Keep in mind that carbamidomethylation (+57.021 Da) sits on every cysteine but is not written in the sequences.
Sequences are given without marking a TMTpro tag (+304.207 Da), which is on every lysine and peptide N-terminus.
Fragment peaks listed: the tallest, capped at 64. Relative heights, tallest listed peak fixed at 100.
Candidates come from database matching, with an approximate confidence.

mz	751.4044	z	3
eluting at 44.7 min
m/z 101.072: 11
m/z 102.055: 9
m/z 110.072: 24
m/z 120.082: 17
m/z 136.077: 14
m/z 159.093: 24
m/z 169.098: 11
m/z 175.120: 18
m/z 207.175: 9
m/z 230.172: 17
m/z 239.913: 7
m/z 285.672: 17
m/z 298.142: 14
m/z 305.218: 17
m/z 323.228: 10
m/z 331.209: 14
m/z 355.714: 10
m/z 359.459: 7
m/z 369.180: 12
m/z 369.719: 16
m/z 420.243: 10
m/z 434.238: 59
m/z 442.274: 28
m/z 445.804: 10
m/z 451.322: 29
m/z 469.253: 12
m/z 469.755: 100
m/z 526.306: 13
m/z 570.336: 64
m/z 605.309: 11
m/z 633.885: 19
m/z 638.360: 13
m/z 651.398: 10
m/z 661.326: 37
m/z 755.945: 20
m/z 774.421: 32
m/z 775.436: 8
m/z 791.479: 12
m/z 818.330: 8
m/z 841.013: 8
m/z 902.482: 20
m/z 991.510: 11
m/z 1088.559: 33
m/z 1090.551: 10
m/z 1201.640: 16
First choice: HQPAEALIWQIGSGEGVR
Confidence in the match: highly likely
Next best: none found
Mods: only the fixed ones
Calculated mass: 2251.2034 Da
Share of listed intensity explained: 68%
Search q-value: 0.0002
Order not shown by the fragments: P3-A4, G12-E15, G16-V17
Marked peaks: immonium Q = 101.072, immonium E = 102.055, immonium H = 110.072, immonium W = 159.093, internal PA = 169.098, y1+ = 175.120, b2++ = 285.672, internal PAE = 298.142, cleaved tag = 305.218, y3+ = 331.209, internal PAEA = 369.180, b4++ = 369.719, b5++ = 434.238, b1+ = 442.274, b6++ = 469.755, b7++ = 526.306, b2+ = 570.336, y7+ = 661.326, y8+ = 774.421, y9+ = 902.482, y10+ = 1088.559, y11+ = 1201.640

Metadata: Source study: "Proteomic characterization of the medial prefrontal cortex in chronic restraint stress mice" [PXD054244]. The sample material stems from Mus musculus. The sample: material: medial prefrontal cortex. Proteins were digested with trypsin. The peptides were measured on Orbitrap Fusion Lumos.